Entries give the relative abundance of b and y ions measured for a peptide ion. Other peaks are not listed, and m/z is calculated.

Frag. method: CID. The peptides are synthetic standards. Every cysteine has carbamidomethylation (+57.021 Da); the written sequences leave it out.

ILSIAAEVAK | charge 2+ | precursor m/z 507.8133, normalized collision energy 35
218.150 ... 1 y2; 227.175 ... 43 b2; 314.207 ... 8 b3; 317.218 ... 2 y3
394.729 ... 3 y8²⁺; 427.292 ... 5 b4; 446.261 ... 5 y4; 451.271 ... 1 y9²⁺
517.298 ... 17 y5; 569.366 ... 2 b6; 588.335 ... 39 y6; 701.419 ... 14 y7
788.451 ... 100 y8; 868.514 ... 2 b9; 901.535 ... 5 y9

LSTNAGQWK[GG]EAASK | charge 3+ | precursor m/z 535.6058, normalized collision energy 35
201.123 ... 11 b2; 234.145 ... 4 y2; 305.182 ... 3 y3; 374.203 ... 6 y6²⁺
376.219 ... 5 y4; 416.214 ... 1 b4; 467.243 ... 17 y7²⁺; 487.251 ... 4 b5
505.262 ... 13 y5; 550.778 ... 2 b9²⁺; 559.783 ... 19 y9²⁺; 595.302 ... 21 y10²⁺
615.299 ... 1 b10²⁺; 652.323 ... 15 y11²⁺; 672.331 ... 2 b7; 686.336 ... 1 b12²⁺
702.847 ... 100 y12²⁺; 729.852 ... 3 b13²⁺; 746.363 ... 50 y13²⁺; 747.400 ... 55 y6
933.479 ... 2 y7

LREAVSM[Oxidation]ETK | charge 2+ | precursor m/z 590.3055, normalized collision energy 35
248.160 ... 67 y2; 569.341 ... 56 b5; 611.271 ... 22 y5; 656.373 ... 11 b6
803.408 ... 22 b7; 910.419 ... 22 y8; 932.451 ... 100 b8; 1033.498 ... 33 b9

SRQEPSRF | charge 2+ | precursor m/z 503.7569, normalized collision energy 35
166.086 ... 13 y1; 244.140 ... 33 b2; 372.199 ... 53 b3; 421.217 ... 100 b7²⁺
635.315 ... 20 y5; 685.326 ... 20 b6; 763.373 ... 33 y6

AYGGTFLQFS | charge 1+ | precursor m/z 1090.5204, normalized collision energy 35
381.177 ... 1 y3; 494.261 ... 4 y4; 597.267 ... 8 b6; 641.329 ... 4 y5
710.351 ... 20 b7; 742.377 ... 2 y6; 799.398 ... 5 y7; 838.409 ... 53 b8
856.420 ... 19 y8; 985.478 ... 100 b9

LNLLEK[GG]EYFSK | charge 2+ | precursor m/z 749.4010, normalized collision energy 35
228.134 ... 20 b2; 234.145 ... 9 y2; 341.218 ... 35 b3; 381.213 ... 29 y3
454.302 ... 8 b4; 458.232 ... 1 y6²⁺; 522.753 ... 7 y7²⁺; 544.277 ... 41 y4
579.295 ... 11 y8²⁺; 583.345 ... 15 b5; 632.832 ... 3 b9²⁺; 635.838 ... 71 y9²⁺
673.319 ... 38 y5; 676.348 ... 1 b10²⁺; 692.859 ... 84 y10²⁺; 825.483 ... 16 b6
915.457 ... 62 y6; 954.525 ... 20 b7; 1044.500 ... 100 y7; 1117.589 ... 22 b8
1157.584 ... 61 y8; 1264.657 ... 26 b9; 1270.668 ... 23 y9; 1351.689 ... 14 b10

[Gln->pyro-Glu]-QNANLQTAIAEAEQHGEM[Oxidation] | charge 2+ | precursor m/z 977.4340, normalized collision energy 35
352.117 ... 1 y3; 411.162 ... 6 b4; 489.176 ... 4 y4; 509.201 ... 1 y9²⁺
524.246 ... 32 b5; 565.743 ... 1 y10²⁺; 601.261 ... 1 y11²⁺; 617.235 ... 7 y5
652.305 ... 18 b6; 715.814 ... 2 y13²⁺; 746.277 ... 25 y6; 753.353 ... 25 b7
772.357 ... 7 y14²⁺; 817.315 ... 46 y7; 824.390 ... 23 b8; 829.378 ... 10 y15²⁺
830.390 ... 2 b16²⁺; 864.896 ... 7 y16²⁺; 894.911 ... 11 b17²⁺; 921.918 ... 7 y17²⁺
937.474 ... 75 b9; 946.357 ... 51 y8; 1008.511 ... 21 b10; 1017.394 ... 100 y9
1130.478 ... 37 y10; 1137.553 ... 16 b11; 1201.515 ... 23 y11; 1208.591 ... 11 b12
1302.563 ... 29 y12; 1337.633 ... 4 b13; 1430.622 ... 15 y13; 1543.706 ... 3 y14
1602.751 ... 4 b15; 1788.815 ... 10 b17

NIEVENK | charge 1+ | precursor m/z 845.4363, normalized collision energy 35
261.156 ... 22 y2; 357.177 ... 55 b3; 390.198 ... 26 y3; 456.245 ... 42 b4
489.267 ... 100 y4; 585.288 ... 38 b5; 618.309 ... 41 y5; 699.331 ... 20 b6
731.393 ... 21 y6

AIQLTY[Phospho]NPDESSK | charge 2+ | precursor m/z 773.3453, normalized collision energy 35
234.145 ... 1 y2; 313.187 ... 29 b3; 321.177 ... 9 y3; 426.271 ... 18 b4
450.219 ... 10 y4; 510.190 ... 5 y8²⁺; 527.319 ... 28 b5; 560.713 ... 8 y9²⁺
565.246 ... 4 y5; 617.255 ... 3 y10²⁺; 662.299 ... 43 y6; 681.285 ... 84 y11²⁺
737.827 ... 4 y12²⁺; 776.342 ... 2 y7; 884.391 ... 24 b7; 1019.372 ... 100 y8
1096.471 ... 4 b9; 1120.419 ... 94 y9; 1225.514 ... 11 b10; 1233.504 ... 61 y10
1312.546 ... 5 b11; 1361.562 ... 2 y11; 1399.578 ... 3 b12

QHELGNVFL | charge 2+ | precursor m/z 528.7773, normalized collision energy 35
279.170 ... 62 y2; 378.239 ... 5 y3; 389.696 ... 16 b7²⁺; 395.167 ... 2 b3
463.230 ... 87 b8²⁺; 492.282 ... 1 y4; 508.251 ... 3 b4; 549.303 ... 2 y5
565.273 ... 1 b5; 662.387 ... 4 y6; 679.316 ... 8 b6; 778.384 ... 100 b7
925.453 ... 13 b8

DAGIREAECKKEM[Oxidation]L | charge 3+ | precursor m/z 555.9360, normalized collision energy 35
187.071 ... 14 b2; 244.093 ... 9 b3; 357.177 ... 5 b4; 513.278 ... 100 b5
536.275 ... 18 y4; 629.814 ... 9 b11²⁺; 642.321 ... 45 b6; 655.316 ... 27 y10²⁺
664.370 ... 14 y5; 694.335 ... 27 b12²⁺; 711.858 ... 14 y11²⁺; 713.358 ... 14 b7
740.368 ... 95 y12²⁺; 767.853 ... 9 b13²⁺; 824.400 ... 14 y6; 842.400 ... 64 b8
1002.431 ... 5 b9

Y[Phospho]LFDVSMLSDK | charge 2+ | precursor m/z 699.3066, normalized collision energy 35
262.140 ... 2 y2; 340.668 ... 3 y6²⁺; 349.172 ... 16 y3; 357.121 ... 23 b2
390.202 ... 1 y7²⁺; 462.256 ... 12 y4; 504.189 ... 14 b3; 521.250 ... 2 y9²⁺
577.792 ... 1 y10²⁺; 593.296 ... 12 y5; 619.216 ... 18 b4; 680.328 ... 100 y6
718.285 ... 43 b5; 779.397 ... 20 y7; 805.317 ... 4 b6; 894.424 ... 48 y8
936.357 ... 6 b7; 1041.492 ... 56 y9; 1049.441 ... 20 b8; 1136.473 ... 3 b9
1154.576 ... 2 y10; 1251.500 ... 3 b10